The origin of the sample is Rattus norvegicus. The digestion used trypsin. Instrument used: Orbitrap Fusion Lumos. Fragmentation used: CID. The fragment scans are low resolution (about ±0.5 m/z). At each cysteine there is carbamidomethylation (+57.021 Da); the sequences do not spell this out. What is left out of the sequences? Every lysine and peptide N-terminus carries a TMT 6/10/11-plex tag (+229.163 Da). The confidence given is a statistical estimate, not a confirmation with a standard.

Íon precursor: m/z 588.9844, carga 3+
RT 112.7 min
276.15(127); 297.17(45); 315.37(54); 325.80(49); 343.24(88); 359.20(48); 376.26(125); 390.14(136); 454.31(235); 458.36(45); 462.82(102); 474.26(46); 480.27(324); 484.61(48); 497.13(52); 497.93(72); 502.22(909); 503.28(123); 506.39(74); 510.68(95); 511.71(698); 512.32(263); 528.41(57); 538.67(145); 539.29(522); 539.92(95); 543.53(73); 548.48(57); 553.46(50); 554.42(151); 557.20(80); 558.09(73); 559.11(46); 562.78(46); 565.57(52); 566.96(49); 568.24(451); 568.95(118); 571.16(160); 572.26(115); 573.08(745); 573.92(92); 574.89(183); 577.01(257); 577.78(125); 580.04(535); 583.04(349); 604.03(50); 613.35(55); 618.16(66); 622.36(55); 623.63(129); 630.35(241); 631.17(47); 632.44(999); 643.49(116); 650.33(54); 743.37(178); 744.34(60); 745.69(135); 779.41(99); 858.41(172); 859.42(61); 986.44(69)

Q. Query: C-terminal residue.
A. The residue is arginine (R).

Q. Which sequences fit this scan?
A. LHLGEQDLQPETR
ID confidence: very high

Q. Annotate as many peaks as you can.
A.
276.15	y2
297.17	b3²⁺
325.80	b4²⁺
343.24	b1
390.14	b5²⁺
454.31	b6²⁺
480.27	b2
502.22	y4
503.28	y4 iso1
511.71	b7²⁺
568.24	b8²⁺
583.04	prec-H2O³⁺
613.35	y5-NH3
622.36	a4
630.35	y5
631.17	y5 iso1
632.44	b9²⁺
643.49	y11²⁺
650.33	b4
743.37	y6
744.34	y6 iso1
745.69	b11²⁺
779.41	b5
858.41	y7
859.42	y7 iso1
986.44	y8

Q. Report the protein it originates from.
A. Sulfotransferase 1C1 (Sult1c1, P50237), residues 9 to 21; the same sequence is also encoded elsewhere (other genes: 1).